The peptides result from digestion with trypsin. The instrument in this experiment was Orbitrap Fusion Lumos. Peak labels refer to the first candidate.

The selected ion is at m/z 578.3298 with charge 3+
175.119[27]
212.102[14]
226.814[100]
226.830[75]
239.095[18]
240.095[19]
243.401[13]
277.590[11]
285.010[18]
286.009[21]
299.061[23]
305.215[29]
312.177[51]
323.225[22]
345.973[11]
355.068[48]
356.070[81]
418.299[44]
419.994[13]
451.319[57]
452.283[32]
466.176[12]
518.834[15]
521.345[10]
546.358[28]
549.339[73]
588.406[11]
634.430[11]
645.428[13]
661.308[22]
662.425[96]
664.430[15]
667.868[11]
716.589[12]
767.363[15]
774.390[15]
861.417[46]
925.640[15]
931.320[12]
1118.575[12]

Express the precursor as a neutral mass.
1731.968 Da. Working: subtract the proton mass 1.00728 from the m/z, then multiply by 3.

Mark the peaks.
175.12 -> y1+, 305.22 -> whole tag, 312.18 -> y2+, 418.30 -> b1+, 521.35 -> a2+, 549.34 -> b2+, 634.43 -> a3+, 661.31 -> y5+, 662.43 -> b3+, 774.39 -> y6+, 861.42 -> y7+

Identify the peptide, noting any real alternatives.
[+304.2071]-LMLPISLSFDHR
How sure: 99%
Other possibilities: -

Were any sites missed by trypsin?
No, none.

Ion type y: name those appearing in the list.
y1, y2, y5, y6 and y7.